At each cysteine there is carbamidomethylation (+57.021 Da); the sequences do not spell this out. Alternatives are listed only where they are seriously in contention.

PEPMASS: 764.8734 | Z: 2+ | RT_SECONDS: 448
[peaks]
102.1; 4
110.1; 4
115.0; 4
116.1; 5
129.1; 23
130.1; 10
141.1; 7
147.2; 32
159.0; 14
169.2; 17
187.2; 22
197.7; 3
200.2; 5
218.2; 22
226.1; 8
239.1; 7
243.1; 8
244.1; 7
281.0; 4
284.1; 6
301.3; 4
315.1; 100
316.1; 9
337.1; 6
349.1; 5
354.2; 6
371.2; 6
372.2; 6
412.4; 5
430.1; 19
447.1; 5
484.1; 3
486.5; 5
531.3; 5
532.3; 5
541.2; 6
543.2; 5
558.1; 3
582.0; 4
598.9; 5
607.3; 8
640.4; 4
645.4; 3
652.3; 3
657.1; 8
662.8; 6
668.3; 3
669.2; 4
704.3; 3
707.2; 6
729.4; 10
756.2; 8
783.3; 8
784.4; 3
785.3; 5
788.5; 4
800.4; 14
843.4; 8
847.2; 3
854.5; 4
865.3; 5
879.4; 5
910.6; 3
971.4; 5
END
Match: DAENQKNWLDPAK
Probability: 99%
Modified residues: none
Elemental formula: C66H101N19O23
Theoretical neutral mass: 1527.7318 Da
Precursor error: +0.3 ppm
Matched intensity: 59%
Precursor neutral mass: 1527.732 Da
Fragment annotation:
m/z 129.1: y1-H2O+
m/z 147.2: y1+
m/z 169.2: b2-H2O+
m/z 187.2: b2+
m/z 200.2: y2-H2O+
m/z 218.2: y2+
m/z 315.1: y3+
m/z 316.1: b3+
m/z 430.1: b4+ or y4+
m/z 541.2: b5-NH3+
m/z 543.2: y5+
m/z 558.1: b5+
m/z 607.3: y10++
m/z 668.3: b6-H2O+
m/z 729.4: y6+
m/z 756.2: precursor-H2O++
m/z 783.3: b7-NH3+
m/z 784.4: b7-NH3+ M+1
m/z 800.4: b7+
m/z 843.4: y7+

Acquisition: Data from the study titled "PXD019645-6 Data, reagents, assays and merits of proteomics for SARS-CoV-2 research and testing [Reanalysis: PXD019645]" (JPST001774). Enzyme used for proteolysis: trypsin. Mass spectrometer: Orbitrap Fusion Lumos. The fragment scans are low resolution (about ±0.5 m/z).